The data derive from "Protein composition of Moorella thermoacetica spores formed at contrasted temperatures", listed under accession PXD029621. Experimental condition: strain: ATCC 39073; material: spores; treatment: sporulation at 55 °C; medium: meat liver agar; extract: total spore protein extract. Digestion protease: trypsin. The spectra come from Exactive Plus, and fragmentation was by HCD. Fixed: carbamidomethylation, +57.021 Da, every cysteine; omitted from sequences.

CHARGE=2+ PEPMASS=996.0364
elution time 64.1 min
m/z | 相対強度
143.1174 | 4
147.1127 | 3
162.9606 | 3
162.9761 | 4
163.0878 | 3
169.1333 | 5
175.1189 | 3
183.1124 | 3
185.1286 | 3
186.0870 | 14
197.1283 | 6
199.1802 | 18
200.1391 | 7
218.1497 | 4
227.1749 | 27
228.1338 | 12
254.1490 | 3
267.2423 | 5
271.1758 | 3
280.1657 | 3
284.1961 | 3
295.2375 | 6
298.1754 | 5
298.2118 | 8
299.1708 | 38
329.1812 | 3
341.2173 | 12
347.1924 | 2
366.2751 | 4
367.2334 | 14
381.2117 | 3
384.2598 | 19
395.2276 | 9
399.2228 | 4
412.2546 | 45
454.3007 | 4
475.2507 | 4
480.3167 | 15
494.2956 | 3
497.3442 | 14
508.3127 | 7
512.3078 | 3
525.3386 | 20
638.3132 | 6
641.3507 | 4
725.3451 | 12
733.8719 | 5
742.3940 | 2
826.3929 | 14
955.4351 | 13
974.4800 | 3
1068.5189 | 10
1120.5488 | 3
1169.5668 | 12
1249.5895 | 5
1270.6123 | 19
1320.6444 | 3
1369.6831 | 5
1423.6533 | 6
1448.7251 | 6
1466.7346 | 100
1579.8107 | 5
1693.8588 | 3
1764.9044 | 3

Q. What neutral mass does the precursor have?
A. The calculation (m/z − 1.00728) × 2 returns 1990.058 Da.

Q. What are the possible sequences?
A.
- ILANLPVTTLETSYQEAK | 99%

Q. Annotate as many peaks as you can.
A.
- 147.1127: y1
- 218.1497: y2
- 347.1924: y3
- 475.2507: y4
- 638.3132: y5
- 725.3451: y6
- 826.3929: y7
- 955.4351: y8
- 1068.5189: y9
- 1169.5668: y10
- 1270.6123: y11
- 1369.6831: y12
- 1466.7346: y13
- 733.8719: y13++
- 1579.8107: y14
- 1693.8588: y15
- 1764.9044: y16
- 227.1749: b2
- 298.2118: b3
- 412.2546: b4
- 525.3386: b5
- 200.1391: y2-H2O
- 329.1812: y3-H2O
- 1448.7251: y13-H2O
- 395.2276: b4-NH3
- 508.3127: b5-NH3
- 199.1802: a2
- 384.2598: a4
- 497.3442: a5
- 169.1333: int. PV-CO
- 185.1286: int. LA
- 186.0870: int. AN
- 197.1283: int. PV
- 228.1338: int. NL
- 280.1657: int. PVT-H2O
- 298.1754: int. PVT
- 299.1708: int. LAN
- 399.2228: int. PVTT
- 512.3078: int. PVTTL
- 641.3507: int. PVTTLE

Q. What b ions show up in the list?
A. b2, b3, b4 and b5.

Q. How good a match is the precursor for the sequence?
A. The expected m/z is 996.0384, making the error -2.0 ppm.

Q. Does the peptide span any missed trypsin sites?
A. Zero missed sites.